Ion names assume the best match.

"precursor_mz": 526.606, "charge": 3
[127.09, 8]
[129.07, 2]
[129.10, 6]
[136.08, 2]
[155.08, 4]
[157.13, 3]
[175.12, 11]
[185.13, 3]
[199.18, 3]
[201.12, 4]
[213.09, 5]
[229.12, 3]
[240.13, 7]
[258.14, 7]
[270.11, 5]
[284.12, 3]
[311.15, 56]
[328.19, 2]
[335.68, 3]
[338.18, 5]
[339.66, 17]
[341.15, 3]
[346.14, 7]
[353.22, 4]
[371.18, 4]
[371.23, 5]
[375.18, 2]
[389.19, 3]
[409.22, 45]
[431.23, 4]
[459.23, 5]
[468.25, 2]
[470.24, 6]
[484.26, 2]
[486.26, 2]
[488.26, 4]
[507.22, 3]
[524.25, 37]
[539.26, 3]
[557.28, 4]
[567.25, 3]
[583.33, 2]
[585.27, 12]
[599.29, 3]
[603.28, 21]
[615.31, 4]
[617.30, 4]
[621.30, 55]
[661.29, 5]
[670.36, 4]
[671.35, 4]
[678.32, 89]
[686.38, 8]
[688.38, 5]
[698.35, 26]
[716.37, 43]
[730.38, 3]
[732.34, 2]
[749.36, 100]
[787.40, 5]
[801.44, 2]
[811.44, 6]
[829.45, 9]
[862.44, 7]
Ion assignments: 127.09: internal GP-CO | 129.07: internal AG | 136.08: immonium Y | 155.08: internal GP | 157.13: internal LA-CO | 175.12: y1 | 185.13: internal LA | 201.12: internal DI-CO | 213.09: internal PD | 229.12: internal DI | 240.13: b2-H2O | 258.14: b2 | 270.11: internal GPD | 284.12: internal PDA | 311.15: y5²⁺ | 328.19: internal VDI | 338.18: y2 | 339.66: y6²⁺ | 341.15: internal AGPD | 346.14: internal MVD | 371.18: b3-H2O | 375.18: y7²⁺ | 389.19: b3 | 409.22: y3 | 459.23: internal MVDI | 470.24: b4-H2O | 488.26: b4 | 507.22: y4-NH3 | 524.25: y4 | 585.27: b5-H2O | 603.28: b5 | 621.30: y5 | 661.29: y6-NH3 | 678.32: y6 | 698.35: b6-H2O | 716.37: b6 | 749.36: y7 | 811.44: b7-H2O | 829.45: b7 | 862.44: y8
Peptide call: EKMVDILAGPDAYR (99%)
Matched intensity: 88% | Bond coverage: 12 of 13 | Protein: Mitochondrial tRNA methylthiotransferase CDK5RAP1 (CDK5RAP1, Q96SZ6) | Residues: 196-209 | Observed mass: 1576.796 Da

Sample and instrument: Origin (species): Homo sapiens. The protease here was trypsin. How were the ions fragmented? By HCD.